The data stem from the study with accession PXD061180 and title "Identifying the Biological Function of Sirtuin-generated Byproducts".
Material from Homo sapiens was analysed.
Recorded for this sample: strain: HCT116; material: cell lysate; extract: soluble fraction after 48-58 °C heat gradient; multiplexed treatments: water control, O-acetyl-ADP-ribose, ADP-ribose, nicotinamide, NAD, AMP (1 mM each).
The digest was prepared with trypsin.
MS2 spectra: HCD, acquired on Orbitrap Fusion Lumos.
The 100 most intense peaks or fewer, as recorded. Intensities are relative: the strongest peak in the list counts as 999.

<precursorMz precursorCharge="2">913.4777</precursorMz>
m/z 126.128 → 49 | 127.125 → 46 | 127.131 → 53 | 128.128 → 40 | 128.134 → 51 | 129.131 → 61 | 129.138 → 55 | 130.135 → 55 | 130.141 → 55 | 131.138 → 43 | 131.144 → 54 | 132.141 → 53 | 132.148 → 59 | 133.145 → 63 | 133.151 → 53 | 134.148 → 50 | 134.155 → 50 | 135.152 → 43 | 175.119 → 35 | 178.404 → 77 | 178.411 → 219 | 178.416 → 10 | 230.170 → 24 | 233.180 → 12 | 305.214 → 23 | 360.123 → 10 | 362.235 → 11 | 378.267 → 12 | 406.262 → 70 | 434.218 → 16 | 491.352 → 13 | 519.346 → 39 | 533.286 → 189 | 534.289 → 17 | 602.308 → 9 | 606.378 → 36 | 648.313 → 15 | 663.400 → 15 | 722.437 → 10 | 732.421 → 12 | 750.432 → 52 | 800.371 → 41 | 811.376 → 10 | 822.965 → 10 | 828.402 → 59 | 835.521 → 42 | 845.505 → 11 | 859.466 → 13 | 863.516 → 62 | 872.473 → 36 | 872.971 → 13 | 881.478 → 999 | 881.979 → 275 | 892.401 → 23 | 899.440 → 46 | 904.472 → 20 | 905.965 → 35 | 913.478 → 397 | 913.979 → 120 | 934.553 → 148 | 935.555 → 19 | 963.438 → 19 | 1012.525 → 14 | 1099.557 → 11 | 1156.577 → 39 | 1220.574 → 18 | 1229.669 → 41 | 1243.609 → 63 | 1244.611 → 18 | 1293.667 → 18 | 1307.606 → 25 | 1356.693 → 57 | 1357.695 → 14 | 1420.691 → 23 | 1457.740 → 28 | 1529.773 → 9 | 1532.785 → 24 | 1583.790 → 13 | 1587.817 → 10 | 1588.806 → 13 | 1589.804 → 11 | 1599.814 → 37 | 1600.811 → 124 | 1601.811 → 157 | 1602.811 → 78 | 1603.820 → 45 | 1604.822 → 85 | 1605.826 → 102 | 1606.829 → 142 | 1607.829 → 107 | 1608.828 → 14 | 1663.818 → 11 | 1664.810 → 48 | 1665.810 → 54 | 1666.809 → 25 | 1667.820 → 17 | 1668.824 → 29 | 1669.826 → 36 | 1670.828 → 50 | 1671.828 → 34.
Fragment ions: 126.13 reporter, 127.13 reporter, 127.13 reporter, 128.13 reporter, 128.13 reporter, 129.13 reporter, 129.14 reporter, 130.14 reporter, 130.14 reporter, 131.14 reporter, 131.14 reporter, 132.14 reporter, 132.15 reporter, 133.15 reporter, 133.15 reporter, 134.15 reporter, 134.16 reporter, 135.15 reporter, 175.12 y1, 305.21 tag ion, 360.12 int PM[Oxidation]D, 378.27 a1, 406.26 b1, 434.22 y3, 491.35 a2, 519.35 b2, 533.29 y4, 534.29 y4 iso1, 606.38 b3, 648.31 y5, 663.40 b4, 722.44 a5, 732.42 b5-H2O, 750.43 b5, 828.40 y7-CH4SO, 835.52 a6, 845.51 b6-H2O, 863.52 b6, 881.48 precursor-CH4SO^2, 881.98 precursor-CH4SO^2 iso1, 892.40 y7, 899.44 y8-CH4SO, 904.47 precursor-H2O^2, 913.48 precursor^2, 913.98 precursor^2 iso1, 934.55 b7, 935.56 b7 iso1, 963.44 y8, 1012.53 y9-CH4SO, 1099.56 y10-CH4SO, 1156.58 y11-CH4SO, 1220.57 y11, 1229.67 b10-CH4SO, 1243.61 y12-CH4SO, 1244.61 y12-CH4SO iso1, 1293.67 b10, 1307.61 y12, 1356.69 y13-CH4SO, 1357.70 y13-CH4SO iso1, 1420.69 y13
Putative IDs:
  [TMTpro]-TLSGSIAPM[Oxidation]DVC[Carbamidomethyl]VR (confidence 99%)
Modified residues: a TMTpro tag on the N-terminus, oxidation on M9 and carbamidomethylation on C12 | Chemical formula: C70[13C]7H133N19[15N]2O25S2 | Monoisotopic mass: 1824.9398 Da | Precursor error: +0.5 ppm | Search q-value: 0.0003 | Source protein: N-acetylglucosamine-6-phosphate deacetylase (AMDHD2, Q9Y303) | Protein positions: 327-340 | Organism: Homo sapiens | Observed mass: 1824.941 Da